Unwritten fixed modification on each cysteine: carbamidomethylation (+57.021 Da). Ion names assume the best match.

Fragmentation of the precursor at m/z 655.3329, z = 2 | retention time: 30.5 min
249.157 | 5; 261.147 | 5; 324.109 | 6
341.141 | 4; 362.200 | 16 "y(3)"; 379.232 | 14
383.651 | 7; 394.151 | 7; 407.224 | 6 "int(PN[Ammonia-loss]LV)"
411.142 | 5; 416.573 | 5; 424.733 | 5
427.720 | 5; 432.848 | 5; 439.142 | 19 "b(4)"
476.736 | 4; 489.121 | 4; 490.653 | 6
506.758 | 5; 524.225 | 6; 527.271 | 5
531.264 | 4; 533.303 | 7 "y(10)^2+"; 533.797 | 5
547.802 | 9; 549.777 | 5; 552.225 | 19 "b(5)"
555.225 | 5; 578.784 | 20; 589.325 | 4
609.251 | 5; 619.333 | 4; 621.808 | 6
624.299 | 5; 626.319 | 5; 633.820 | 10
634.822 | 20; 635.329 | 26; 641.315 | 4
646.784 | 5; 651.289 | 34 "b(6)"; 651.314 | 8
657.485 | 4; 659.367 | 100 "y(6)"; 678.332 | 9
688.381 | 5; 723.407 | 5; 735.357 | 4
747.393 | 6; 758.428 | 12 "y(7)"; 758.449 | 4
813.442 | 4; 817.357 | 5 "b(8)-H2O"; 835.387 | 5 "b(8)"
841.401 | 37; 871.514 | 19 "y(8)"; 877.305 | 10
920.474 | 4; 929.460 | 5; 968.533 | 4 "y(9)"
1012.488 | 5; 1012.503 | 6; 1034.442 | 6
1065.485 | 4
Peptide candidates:
- EDPN[Ammonia-loss]LVPSITNK, moderate, 75%

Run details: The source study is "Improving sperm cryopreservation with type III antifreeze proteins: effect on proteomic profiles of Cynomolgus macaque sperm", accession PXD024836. Conditions of this sample: organism: Macaca fascicularis; material: sperm. Peptides were produced with trypsin as the protease. Analysis was carried out on timsTOF Pro.